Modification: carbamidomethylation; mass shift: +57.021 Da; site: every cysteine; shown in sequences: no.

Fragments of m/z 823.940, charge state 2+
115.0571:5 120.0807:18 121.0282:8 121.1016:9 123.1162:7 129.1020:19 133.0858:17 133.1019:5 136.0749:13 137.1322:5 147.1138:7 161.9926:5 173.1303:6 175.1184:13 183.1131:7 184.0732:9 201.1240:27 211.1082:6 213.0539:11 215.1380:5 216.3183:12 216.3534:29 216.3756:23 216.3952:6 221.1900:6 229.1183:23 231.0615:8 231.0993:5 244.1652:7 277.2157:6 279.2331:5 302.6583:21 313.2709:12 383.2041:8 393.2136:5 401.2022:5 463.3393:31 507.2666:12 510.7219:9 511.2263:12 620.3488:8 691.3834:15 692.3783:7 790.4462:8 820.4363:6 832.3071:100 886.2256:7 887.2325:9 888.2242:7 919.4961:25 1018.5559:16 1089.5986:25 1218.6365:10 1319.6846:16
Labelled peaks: y1 (175.1184) | y5 (507.2666) | y6 (620.3488) | y7 (691.3834) | y8 (790.4462) | y9 (919.4961) | y10 (1018.5559) | y11 (1089.5986) | y12 (1218.6365) | y13 (1319.6846) | b2 (229.1183) | b2-H2O (211.1082) | a2 (201.1240) | internal VTEA (401.2022) | Imm-F (120.0807)
Matches: {"EVVTEAVEVAIGAGFR": "high"}
Modifications: none
Elemental formula: C73H119N19O24
Theoretical neutral mass: 1645.8675 Da
Share of listed intensity explained: 32%
Backbone bonds with an ion: 11 of 15
Protein match: Aldo keto reductase family 1 member B4 (EmuJ_000156400, A0A087VZW9)

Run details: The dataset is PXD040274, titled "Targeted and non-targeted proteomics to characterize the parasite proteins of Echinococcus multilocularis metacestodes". Sample source (organism): Echinococcus multilocularis. The study characterises the proteome of in vitro grown Echinococcus multilocularis metacestodes, comparing vesicle tissue, vesicle fluid and conditioned culture medium, plus vesicle fluid from infected mice, and uses targeted proteomics to follow uptake of HA-tagged antigen B subunits. Conditions of this sample: material: metacestode vesicle tissue; method: nanoLC C18, Q Exactive, data-dependent label-free. Proteolysis: trypsin. The peptide ions were fragmented by HCD.